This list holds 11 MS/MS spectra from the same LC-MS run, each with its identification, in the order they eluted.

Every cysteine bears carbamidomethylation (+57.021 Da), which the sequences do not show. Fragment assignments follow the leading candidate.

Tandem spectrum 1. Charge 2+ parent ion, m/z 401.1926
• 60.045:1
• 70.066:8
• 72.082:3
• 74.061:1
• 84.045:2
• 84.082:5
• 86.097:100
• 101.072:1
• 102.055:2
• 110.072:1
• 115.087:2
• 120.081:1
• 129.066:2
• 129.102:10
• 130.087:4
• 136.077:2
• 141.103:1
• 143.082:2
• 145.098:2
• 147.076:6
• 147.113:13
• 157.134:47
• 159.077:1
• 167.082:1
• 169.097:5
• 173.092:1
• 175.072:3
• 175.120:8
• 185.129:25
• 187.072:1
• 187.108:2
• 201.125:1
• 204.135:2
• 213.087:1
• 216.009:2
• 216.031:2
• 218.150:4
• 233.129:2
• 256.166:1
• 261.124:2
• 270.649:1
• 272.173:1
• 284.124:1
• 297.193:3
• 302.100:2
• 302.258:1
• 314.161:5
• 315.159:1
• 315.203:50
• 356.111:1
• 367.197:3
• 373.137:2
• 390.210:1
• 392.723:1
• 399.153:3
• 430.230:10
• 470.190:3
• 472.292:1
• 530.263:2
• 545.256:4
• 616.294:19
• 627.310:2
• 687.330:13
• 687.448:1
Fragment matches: [(147.113, "y1"), (129.102, "y1-H2O"), (70.066, "immonium P"), (147.076, "a2"), (314.161, "y5++"), (84.082, "immonium K-NH3"), (130.087, "y1-NH3"), (175.072, "b2"), (367.197, "y3"), (187.108, "y2-NH3"), (530.263, "y4"), (136.077, "immonium Y"), (627.310, "y5"), (204.135, "y2"), (60.045, "a1")]
Possible identities:
1. SSPYYGK - probable, 90%
Probable second peptide in the scan: LAADDPAK/2 at m/z 400.71, with b2 185.129, y2 218.150, b3 256.166, y3 315.203, y4 430.230, y5 545.256, y6 616.294, y7 687.330

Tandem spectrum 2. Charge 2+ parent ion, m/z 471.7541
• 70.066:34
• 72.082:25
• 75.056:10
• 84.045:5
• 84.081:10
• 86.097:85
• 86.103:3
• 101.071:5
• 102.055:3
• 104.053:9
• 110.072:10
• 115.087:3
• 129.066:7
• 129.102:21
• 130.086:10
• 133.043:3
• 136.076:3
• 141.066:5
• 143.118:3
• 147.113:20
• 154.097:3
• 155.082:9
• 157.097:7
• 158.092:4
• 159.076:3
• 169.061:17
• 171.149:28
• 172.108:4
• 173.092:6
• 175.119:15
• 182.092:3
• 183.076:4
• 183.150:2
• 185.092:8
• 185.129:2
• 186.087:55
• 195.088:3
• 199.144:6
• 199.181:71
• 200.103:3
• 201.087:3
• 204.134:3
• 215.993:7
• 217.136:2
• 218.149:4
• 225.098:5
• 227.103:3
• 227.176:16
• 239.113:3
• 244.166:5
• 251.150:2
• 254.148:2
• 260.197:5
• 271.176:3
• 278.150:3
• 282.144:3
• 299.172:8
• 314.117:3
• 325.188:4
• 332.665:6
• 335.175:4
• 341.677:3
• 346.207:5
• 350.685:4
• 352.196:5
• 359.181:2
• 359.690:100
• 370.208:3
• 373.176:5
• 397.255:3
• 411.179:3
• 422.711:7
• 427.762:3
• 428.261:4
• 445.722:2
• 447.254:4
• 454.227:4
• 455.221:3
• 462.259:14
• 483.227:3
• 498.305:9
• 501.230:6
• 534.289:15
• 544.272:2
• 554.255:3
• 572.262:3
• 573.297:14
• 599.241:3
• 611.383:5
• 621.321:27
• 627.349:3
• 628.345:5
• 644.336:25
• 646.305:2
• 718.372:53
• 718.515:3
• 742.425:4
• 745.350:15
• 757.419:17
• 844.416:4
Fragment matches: [(86.097, "immonium L/I"), (186.087, "b2"), (70.066, "immonium P"), (644.336, "y6"), (169.061, "b2-NH3"), (757.419, "y7"), (175.119, "y1"), (573.297, "y5"), (299.172, "b3"), (352.196, "b4-H2O"), (84.045, "immonium E-H2O"), (101.071, "immonium Q"), (158.092, "a2"), (454.227, "b5-NH3"), (271.176, "a3"), (370.208, "b4"), (102.055, "immonium E"), (455.221, "y4-NH3"), (278.150, "y5-H2O++"), (282.144, "b3-NH3")]
Possible identities:
1. GQLATPAER - probable, 95%

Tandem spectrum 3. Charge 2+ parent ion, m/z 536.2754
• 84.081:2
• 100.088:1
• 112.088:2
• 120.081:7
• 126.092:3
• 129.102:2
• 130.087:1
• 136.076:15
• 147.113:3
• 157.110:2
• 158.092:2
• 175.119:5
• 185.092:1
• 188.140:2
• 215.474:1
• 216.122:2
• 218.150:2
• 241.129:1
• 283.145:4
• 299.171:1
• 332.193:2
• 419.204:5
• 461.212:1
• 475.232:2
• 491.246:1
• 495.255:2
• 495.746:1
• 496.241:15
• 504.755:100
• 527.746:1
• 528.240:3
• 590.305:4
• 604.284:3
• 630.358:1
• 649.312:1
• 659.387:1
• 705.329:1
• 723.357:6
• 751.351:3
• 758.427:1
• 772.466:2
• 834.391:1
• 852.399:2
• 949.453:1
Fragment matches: [(175.119, "y1"), (157.110, "y1-H2O"), (158.092, "y1-NH3"), (112.088, "immonium R-NH3"), (758.427, "y7"), (185.092, "b2"), (630.358, "y6")]
Possible identities:
1. SPEQEALAAR - probable, 90%

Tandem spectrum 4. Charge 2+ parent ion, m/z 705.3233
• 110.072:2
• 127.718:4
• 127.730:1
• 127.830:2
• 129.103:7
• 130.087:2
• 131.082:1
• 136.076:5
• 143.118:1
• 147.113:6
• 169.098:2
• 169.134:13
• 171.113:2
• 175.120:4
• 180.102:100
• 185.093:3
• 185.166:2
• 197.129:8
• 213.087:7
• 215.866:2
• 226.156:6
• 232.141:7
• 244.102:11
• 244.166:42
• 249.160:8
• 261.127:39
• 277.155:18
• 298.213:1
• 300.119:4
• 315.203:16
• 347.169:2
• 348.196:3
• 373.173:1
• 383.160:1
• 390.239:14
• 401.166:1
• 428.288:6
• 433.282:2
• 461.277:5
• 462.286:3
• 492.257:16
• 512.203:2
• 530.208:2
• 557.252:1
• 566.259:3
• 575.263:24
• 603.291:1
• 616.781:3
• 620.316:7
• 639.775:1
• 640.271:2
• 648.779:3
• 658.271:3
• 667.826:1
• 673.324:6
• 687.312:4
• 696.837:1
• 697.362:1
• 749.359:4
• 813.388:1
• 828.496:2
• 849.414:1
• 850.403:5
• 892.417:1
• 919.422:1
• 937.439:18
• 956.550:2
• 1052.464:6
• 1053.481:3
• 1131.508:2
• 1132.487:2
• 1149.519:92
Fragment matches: [(1149.519, "y10"), (261.127, "b2"), (575.263, "y10++"), (937.439, "y8"), (492.257, "y4"), (197.129, "b2-CH4SO"), (620.316, "y5"), (213.087, "PD internal"), (232.141, "y2"), (673.324, "precursor-CH4SO++"), (1052.464, "y9"), (136.076, "immonium Y"), (850.403, "y7"), (175.120, "y1"), (749.359, "y6"), (300.119, "PDS internal"), (648.779, "y11++"), (658.271, "PDSTEQ internal"), (566.259, "y10-H2O++"), (616.781, "y11-CH4SO++"), (185.093, "PD-CO internal"), (530.208, "PDSTE internal"), (1132.487, "y10-NH3"), (640.271, "y11-NH3++"), (1131.508, "y10-H2O"), (639.775, "y11-H2O++"), (603.291, "y5-NH3"), (919.422, "y8-H2O"), (401.166, "PDST internal")]
Possible identities:
1. LM(ox)PDSTEQPYGR - confident, 99%

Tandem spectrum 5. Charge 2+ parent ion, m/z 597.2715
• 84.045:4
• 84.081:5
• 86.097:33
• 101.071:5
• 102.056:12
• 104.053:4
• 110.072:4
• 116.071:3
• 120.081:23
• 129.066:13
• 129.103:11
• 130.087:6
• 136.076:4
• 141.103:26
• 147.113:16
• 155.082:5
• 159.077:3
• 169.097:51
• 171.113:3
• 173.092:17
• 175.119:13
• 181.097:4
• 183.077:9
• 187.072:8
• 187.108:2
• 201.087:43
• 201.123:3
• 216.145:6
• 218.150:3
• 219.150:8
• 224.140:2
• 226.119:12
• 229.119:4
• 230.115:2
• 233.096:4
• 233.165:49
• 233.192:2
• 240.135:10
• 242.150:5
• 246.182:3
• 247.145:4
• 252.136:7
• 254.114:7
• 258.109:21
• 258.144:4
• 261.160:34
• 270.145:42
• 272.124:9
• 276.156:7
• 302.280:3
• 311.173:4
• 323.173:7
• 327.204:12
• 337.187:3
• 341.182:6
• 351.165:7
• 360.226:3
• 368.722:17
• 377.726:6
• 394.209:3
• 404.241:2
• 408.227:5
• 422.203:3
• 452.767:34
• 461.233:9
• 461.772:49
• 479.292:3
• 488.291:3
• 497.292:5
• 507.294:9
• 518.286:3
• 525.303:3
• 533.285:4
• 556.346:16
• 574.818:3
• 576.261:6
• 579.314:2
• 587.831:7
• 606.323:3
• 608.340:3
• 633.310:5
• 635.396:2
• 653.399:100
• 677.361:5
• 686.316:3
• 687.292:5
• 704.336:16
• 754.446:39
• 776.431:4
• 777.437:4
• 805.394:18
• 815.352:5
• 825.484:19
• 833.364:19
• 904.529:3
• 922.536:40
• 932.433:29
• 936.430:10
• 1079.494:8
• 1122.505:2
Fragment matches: [(86.097, "immonium L/I"), (258.109, "b3"), (805.394, "y7"), (147.113, "y1"), (129.066, "b2"), (102.056, "immonium E"), (129.103, "y1-H2O"), (936.430, "y8"), (276.156, "y2"), (130.087, "y1-NH3"), (633.310, "y5"), (101.071, "a2"), (84.081, "immonium K-NH3"), (104.053, "immonium M"), (84.045, "immonium E-H2O"), (258.144, "y2-H2O"), (518.286, "y4"), (230.115, "a3"), (1122.505, "y10")]
Possible identities:
1. AGEMTADEIEK - probable, 90%
Probable second peptide in the scan: IFVEQDGQEK/2 at m/z 596.80, with b2 261.160, y4 461.233, y5 576.261, y7 833.364, y8 932.433

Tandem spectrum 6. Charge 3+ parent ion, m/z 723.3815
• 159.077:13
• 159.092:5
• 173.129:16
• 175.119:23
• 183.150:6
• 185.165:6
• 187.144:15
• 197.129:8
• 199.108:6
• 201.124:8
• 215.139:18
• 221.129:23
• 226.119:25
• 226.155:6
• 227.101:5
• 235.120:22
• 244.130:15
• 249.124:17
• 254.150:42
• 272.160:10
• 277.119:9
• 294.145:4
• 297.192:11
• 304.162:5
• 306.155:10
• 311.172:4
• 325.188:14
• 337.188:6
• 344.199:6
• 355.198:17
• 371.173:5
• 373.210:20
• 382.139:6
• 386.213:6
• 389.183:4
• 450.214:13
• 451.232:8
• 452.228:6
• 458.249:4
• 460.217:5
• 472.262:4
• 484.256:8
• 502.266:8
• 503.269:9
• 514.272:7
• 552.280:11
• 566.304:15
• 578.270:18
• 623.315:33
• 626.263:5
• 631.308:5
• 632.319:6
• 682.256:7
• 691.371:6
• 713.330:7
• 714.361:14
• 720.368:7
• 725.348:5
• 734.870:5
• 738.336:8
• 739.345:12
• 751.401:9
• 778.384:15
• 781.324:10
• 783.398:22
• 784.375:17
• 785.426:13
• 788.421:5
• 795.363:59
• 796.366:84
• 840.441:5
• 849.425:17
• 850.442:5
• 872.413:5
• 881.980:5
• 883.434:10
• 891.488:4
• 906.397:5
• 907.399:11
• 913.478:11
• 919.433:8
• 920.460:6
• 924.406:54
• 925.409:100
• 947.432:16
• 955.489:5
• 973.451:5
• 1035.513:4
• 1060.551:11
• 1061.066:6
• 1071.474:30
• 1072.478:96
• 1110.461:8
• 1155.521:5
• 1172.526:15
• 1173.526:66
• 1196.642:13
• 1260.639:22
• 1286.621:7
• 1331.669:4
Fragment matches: [(226.119, "b3-H2O"), (175.119, "y1"), (783.398, "y15++"), (1260.639, "y12"), (578.270, "y5"), (849.425, "y8"), (778.384, "y7"), (244.130, "b3"), (325.188, "b4-H2O"), (1196.642, "y12-CH4SO"), (785.426, "y8-CH4SO"), (450.214, "y4"), (913.478, "y17++"), (751.401, "y15-CH4SO++"), (514.272, "y5-CH4SO"), (386.213, "y4-CH4SO"), (734.870, "y14++"), (1331.669, "y13"), (1035.513, "y10"), (472.262, "b5-H2O")]
Possible identities:
1. AATVFLPHAPQSVASLQGAM(ox)R - probable, 90%
Probable second peptide in the scan: GTLTFEGDATFER/2 at m/z 722.34, with b2 159.077, b3 272.160, y2 304.162, b4 373.210, y3 451.232, y4 552.280, y5 623.315, y7 795.363, y8 924.406, y9 1071.474, y10 1172.526

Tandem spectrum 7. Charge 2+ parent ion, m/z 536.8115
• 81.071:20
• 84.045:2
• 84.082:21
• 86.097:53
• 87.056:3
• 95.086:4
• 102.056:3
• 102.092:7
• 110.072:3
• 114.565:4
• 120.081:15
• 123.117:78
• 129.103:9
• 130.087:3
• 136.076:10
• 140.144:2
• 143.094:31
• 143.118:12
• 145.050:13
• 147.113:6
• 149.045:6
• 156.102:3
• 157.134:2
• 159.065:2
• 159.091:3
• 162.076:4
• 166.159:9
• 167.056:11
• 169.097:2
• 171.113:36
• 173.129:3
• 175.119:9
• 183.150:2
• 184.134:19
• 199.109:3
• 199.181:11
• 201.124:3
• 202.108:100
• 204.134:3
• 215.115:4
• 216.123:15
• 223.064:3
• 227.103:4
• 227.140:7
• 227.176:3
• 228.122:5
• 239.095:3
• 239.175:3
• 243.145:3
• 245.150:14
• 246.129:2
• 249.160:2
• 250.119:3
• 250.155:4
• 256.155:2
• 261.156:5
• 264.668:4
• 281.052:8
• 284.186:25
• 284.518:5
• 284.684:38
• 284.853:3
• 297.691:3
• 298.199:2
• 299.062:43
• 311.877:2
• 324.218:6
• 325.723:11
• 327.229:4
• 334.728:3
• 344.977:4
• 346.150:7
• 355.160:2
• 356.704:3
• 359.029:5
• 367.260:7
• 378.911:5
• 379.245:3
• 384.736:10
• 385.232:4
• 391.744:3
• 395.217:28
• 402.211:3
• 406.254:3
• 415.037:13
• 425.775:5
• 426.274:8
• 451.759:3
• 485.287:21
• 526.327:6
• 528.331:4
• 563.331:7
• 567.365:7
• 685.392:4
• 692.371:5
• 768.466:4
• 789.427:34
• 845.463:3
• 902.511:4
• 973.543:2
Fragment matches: [(86.097, "immonium L/I"), (171.113, "b2"), (789.427, "y6"), (395.217, "y6++"), (120.081, "immonium F"), (143.118, "a2"), (175.119, "y1"), (563.331, "y4"), (692.371, "y5"), (902.511, "y7"), (451.759, "y7++"), (102.056, "immonium E"), (84.045, "immonium E-H2O"), (355.160, "PEQ internal"), (973.543, "y8")]
Possible identities:
1. VALPEQFLR - confident, 99%

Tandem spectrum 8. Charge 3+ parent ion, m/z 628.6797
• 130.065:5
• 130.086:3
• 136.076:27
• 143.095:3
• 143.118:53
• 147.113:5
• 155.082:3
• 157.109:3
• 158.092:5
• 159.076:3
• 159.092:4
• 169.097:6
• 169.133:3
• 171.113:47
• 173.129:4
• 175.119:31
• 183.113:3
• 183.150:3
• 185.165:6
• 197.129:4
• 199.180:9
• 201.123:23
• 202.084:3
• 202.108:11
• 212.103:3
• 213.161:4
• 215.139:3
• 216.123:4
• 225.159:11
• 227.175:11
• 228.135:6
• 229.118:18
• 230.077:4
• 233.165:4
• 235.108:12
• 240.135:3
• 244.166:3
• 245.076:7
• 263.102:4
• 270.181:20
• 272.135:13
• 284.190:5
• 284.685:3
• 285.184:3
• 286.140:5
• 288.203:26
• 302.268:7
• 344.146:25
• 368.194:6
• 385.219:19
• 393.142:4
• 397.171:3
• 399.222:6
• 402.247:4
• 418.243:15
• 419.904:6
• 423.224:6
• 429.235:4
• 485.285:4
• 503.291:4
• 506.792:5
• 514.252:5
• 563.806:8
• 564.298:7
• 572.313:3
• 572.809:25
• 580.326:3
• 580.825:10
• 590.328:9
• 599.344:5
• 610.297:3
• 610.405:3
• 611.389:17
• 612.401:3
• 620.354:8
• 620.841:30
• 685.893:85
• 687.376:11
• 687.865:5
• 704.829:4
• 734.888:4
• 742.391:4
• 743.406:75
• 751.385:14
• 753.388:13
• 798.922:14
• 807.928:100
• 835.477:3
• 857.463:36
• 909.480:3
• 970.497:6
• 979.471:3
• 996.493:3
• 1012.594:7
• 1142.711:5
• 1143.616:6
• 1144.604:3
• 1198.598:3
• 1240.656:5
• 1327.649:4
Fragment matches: [(807.928, "y13++"), (685.893, "y11++"), (743.406, "y12++"), (143.118, "a2"), (171.113, "b2"), (857.463, "y14++"), (620.841, "y10-NH3++"), (136.076, "immonium Y"), (288.203, "y2"), (344.146, "VED internal"), (201.123, "VE-CO internal"), (270.181, "b3"), (385.219, "y3-H2O"), (229.118, "VE internal"), (418.243, "y6++"), (798.922, "b14++"), (272.135, "DR internal"), (580.825, "y9++"), (245.076, "ED internal"), (185.165, "LV-CO internal"), (399.222, "b4"), (423.224, "DIPP internal"), (1143.616, "y9-NH3"), (514.252, "b5"), (213.161, "LV internal"), (734.888, "y12-NH3++"), (742.391, "PPLDRY internal"), (835.477, "y6"), (572.313, "y9-NH3++")]
Possible identities:
1. GLVEDIPPLDRYLDRL - probable, 90%

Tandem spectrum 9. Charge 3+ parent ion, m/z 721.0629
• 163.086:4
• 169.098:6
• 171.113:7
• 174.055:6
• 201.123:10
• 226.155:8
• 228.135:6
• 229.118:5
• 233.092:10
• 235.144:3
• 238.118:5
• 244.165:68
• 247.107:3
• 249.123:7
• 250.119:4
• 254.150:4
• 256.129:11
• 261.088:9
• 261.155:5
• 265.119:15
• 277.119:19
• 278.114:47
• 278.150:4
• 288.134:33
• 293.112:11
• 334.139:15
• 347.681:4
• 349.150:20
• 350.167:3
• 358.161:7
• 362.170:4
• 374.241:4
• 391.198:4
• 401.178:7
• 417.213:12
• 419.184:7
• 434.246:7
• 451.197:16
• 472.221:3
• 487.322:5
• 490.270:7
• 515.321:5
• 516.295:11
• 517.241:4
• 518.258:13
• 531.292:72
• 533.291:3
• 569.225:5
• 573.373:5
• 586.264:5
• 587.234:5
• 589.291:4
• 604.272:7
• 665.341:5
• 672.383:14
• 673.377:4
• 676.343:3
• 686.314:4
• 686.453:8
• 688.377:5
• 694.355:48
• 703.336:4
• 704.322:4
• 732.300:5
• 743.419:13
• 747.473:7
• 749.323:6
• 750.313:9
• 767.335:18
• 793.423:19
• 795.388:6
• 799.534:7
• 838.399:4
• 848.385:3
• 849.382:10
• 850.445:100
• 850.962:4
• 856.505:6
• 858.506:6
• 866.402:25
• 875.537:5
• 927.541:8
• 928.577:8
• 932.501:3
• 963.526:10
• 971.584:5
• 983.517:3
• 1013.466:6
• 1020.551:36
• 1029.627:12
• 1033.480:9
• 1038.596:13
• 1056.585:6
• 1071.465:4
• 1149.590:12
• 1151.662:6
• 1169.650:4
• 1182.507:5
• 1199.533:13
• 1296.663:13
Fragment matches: [(1029.627, "y9"), (1033.480, "b10"), (928.577, "y8"), (686.453, "y6"), (799.534, "y7"), (573.373, "y5"), (515.321, "y9++"), (850.962, "y16++"), (932.501, "y17++")]
Possible identities:
1. VPTYLGSAEDVTELINALKK - probable, 90%
Probable second peptide in the scan: SSVLEALAGVPFPR/2 at m/z 721.90, with y6 672.383, y7 743.419, y8 856.505, y9 927.541, y10 1056.585

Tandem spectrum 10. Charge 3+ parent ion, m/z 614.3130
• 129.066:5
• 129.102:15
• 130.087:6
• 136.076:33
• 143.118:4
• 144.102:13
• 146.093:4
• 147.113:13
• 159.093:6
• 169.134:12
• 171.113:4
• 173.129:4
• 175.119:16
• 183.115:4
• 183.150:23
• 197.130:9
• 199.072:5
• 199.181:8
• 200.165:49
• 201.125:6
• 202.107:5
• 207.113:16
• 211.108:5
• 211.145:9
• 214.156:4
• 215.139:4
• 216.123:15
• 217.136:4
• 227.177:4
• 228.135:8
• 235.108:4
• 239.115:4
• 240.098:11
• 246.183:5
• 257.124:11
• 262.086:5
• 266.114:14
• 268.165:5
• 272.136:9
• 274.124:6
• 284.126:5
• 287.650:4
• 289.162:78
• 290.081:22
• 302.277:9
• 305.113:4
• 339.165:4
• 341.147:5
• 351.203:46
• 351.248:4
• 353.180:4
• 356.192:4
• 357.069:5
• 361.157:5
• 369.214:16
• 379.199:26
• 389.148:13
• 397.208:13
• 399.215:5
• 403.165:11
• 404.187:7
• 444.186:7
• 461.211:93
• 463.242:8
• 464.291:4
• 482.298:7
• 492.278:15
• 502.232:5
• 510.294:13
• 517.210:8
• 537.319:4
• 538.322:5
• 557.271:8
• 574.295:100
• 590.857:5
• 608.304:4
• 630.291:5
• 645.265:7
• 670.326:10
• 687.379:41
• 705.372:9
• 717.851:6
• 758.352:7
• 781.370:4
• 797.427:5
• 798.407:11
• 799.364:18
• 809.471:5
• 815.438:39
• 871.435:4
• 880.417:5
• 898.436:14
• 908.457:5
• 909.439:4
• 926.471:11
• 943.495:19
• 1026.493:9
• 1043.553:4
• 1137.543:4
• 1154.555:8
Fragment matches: [(574.295, "y5"), (461.211, "y4"), (289.162, "y2"), (687.379, "y6"), (815.438, "y7"), (379.199, "b4-H2O"), (183.150, "PI-CO internal"), (290.081, "CE internal"), (943.495, "y8"), (799.364, "b7"), (175.119, "y1"), (369.214, "a4"), (492.278, "b5-H2O"), (266.114, "b3-H2O"), (898.436, "b8"), (510.294, "b5"), (389.148, "CEV internal"), (397.208, "b4"), (257.124, "QQ internal"), (926.471, "y8-NH3"), (403.165, "ICE internal"), (798.407, "y7-NH3"), (670.326, "b6"), (211.145, "PI internal"), (272.136, "y2-NH3"), (1026.493, "b9"), (517.210, "CEVQ internal"), (228.135, "VQ internal"), (1154.555, "b10"), (557.271, "y5-NH3"), (463.242, "y8-H2O++"), (199.181, "II-CO internal"), (482.298, "a5"), (444.186, "y4-NH3"), (404.187, "y3"), (274.124, "IC internal"), (268.165, "GPI internal"), (797.427, "y7-H2O"), (502.232, "ICEV internal"), (880.417, "b8-H2O"), (284.126, "b3"), (399.215, "y7-H2O++"), (262.086, "CE-CO internal"), (143.118, "LG-CO internal"), (287.650, "y5++"), (356.192, "VQQ internal"), (227.177, "II internal"), (608.304, "precursor-H2O+++"), (171.113, "LG internal")]
Possible identities:
1. EGPIICEVQQLLGDNR - confident, 99%

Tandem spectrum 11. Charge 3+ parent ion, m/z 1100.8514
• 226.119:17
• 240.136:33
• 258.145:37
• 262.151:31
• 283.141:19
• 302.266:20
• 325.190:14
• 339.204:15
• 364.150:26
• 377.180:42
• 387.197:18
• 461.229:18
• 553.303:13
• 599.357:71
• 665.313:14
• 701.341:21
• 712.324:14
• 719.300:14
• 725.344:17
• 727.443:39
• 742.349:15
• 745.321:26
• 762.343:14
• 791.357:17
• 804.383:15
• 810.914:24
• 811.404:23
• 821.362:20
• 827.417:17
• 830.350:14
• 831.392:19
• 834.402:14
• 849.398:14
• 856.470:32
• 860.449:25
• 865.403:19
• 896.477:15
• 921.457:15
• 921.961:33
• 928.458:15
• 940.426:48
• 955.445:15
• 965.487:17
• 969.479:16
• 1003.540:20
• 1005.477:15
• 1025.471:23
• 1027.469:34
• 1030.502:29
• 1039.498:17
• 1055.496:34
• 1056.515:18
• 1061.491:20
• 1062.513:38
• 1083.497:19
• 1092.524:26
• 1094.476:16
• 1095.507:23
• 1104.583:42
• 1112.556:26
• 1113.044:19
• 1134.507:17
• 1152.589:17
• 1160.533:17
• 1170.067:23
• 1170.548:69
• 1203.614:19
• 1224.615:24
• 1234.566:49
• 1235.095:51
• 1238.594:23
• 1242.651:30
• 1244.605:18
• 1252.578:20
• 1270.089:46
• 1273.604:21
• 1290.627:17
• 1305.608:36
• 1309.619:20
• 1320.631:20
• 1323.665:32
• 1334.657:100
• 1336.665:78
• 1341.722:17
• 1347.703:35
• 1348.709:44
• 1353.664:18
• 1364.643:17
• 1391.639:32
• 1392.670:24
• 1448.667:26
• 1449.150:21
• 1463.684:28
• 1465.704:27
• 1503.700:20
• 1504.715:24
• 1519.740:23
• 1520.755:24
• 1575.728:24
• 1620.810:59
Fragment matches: [(599.357, "y5"), (1620.810, "y15"), (1234.566, "y24++"), (1270.089, "y25++"), (1348.709, "y12 isotope"), (1104.583, "y9"), (727.443, "y6"), (258.145, "b3"), (1305.608, "y26++"), (1347.703, "y12"), (240.136, "b3-H2O"), (1448.667, "y29++"), (1112.556, "y22++"), (364.150, "TFD internal"), (745.321, "b8-NH3"), (860.449, "y16++"), (810.914, "y15++"), (1170.067, "y23++"), (1003.540, "y8"), (387.197, "b4-H2O"), (1353.664, "y27-H2O++"), (969.479, "y18++"), (762.343, "b8")]
Possible identities:
1. GVTFDGNAAEDTGGAM(ox)AVTGDGSVTFEKPEVVR - probable, 90%

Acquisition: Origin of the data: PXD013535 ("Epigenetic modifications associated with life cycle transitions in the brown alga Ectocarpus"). Origin (species): Ectocarpus siliculosus. Recorded for this sample: strain: Ec32; material: histones from isolated nuclei; extract: acid-extracted histones, SDS-PAGE gel band, protease digest. Proteins were cut into peptides with trypsin. The fragmentation method was HCD, and the measurements were made on Q Exactive HF-X.